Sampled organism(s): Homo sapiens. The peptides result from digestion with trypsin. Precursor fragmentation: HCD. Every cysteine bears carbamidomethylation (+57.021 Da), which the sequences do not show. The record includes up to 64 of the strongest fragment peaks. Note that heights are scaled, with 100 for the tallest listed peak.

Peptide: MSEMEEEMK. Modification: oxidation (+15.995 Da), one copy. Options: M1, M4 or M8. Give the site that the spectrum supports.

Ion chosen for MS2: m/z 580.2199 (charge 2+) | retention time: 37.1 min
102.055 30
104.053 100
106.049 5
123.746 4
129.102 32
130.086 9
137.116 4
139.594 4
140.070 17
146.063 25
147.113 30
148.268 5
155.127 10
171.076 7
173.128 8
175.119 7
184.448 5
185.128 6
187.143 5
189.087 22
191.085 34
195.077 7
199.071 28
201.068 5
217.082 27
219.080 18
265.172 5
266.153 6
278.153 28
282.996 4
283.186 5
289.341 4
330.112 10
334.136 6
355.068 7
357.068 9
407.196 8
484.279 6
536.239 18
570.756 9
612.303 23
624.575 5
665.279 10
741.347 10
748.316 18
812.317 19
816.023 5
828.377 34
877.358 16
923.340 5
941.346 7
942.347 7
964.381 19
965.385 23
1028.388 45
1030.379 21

Ion evidence (b2 at 219.080, y6 at 812.317 and y8 at 1028.388) fits M4, not M1. Putting the modification on M4 matches y2 at 278.153, y4 at 536.239 and y5 at 665.279; putting it on M8 does not. The modification is placed on M4, which gives MSEM[Oxidation]EEEMK.

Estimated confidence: confident
Peak identities:
M immonium 104.053
y8 1028.388
a2 191.085
y1-18 129.102
E immonium 102.055
y1 147.113
y2 278.153
internal SE-18 199.071
internal SE 217.082
internal SE-28 189.087
y6 812.317
y6-64 748.316
b2 219.080
y4 536.239
y7-64 877.358
b3-18 330.112
y5 665.279
y1-17 130.086
y3 407.196
y7-18 923.340
b2-18 201.068